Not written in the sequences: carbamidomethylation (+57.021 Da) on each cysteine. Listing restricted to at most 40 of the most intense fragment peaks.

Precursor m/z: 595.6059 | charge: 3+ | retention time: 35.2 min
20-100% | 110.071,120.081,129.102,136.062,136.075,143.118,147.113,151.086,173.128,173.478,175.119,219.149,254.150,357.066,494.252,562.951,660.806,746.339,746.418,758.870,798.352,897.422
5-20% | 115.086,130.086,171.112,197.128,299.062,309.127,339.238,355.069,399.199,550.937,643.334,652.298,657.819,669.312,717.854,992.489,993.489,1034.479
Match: GIT[Phospho]INTAHVEYETEK
How sure: 98%
Formula: C74H118N19O30P
Share of listed intensity explained: 48%
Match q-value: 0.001
Protein's organism: Alicyclobacillus acidoterrestris
Measured neutral mass: 1783.796 Da
Order taken from the database: G1-I2, T3-I4, N5-A7, Y11-E14
Peak labels: 110.071 -> immonium H | 129.102 -> y1-H2O+ | 130.086 -> y1-NH3+ | 136.075 -> immonium Y | 143.118 -> a2+ | 147.113 -> y1+ | 171.112 -> b2+ | 254.150 -> b3-H3PO4+ | 562.951 -> precursor-H3PO4+++ | 652.298 -> y11-NH3++ | 660.806 -> y11++ | 669.312 -> y5+ | 758.870 -> y13-H3PO4++ | 798.352 -> y6+ | 897.422 -> y7+ | 1034.479 -> y8+

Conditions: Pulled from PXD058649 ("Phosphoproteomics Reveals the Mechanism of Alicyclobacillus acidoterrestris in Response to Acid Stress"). The specimen is from Alicyclobacillus acidoterrestris. The study asks how the juice-spoilage bacterium Alicyclobacillus acidoterrestris responds to acid stress at the level of protein phosphorylation. Log-phase cells were moved into medium at pH 2.0, 2.5, 3.0 or 4.0 (control) for 20 or 60 minutes and analysed by quantitative phosphoproteomics. Conditions of this sample: material: cells; medium: AAM medium. The sample was digested using trypsin. Spectra were recorded on Q Exactive HF using HCD fragmentation.